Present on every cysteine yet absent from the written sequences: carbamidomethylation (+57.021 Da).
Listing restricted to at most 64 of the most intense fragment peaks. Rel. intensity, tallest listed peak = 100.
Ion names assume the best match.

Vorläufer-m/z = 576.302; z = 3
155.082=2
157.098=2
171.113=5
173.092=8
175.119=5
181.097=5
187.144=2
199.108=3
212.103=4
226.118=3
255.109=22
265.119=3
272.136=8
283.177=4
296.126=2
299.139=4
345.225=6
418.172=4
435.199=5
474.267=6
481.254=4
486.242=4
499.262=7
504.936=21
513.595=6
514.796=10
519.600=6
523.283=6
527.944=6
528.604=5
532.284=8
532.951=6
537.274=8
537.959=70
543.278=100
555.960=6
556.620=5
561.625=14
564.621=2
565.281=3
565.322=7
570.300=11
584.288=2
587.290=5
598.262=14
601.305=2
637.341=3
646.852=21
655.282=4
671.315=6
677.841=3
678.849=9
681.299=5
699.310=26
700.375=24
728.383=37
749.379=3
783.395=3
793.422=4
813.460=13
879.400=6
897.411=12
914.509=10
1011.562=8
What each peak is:
y2-H2O 171.11
b2-NH3 255.11
b2 272.14
y3 345.23
b3-NH3 418.17
b3 435.20
y4 474.27
y9++ 514.80
y13+++ 537.96
y10++ 565.32
parent-H2O+++ 570.30
b4 598.26
y11++ 646.85
a5 671.32
b5-H2O 681.30
b5 699.31
y6-NH3 700.38
y12++ 728.38
y7-NH3 813.46
b7-H2O 879.40
b7 897.41
y8-NH3 914.51
y9-NH3 1011.56
What it could be:
1. DRYYTPTISRERAV (confidence 0.99)
Mods: none | Formula: C75H119N23O24 | Theoretical neutral mass: 1725.8798 Da | Share of listed intensity explained: 53% | Cleavages seen: 8 of 13 | Source protein: Proteasome subunit beta type-2 (Psmb2, Q9R1P3) | Protein positions: 144-157 | Precursor neutral mass: 1725.884 Da

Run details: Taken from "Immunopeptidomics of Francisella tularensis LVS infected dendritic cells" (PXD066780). Sample preparation did not include digestion with a protease. Mass spectrometer: Q Exactive.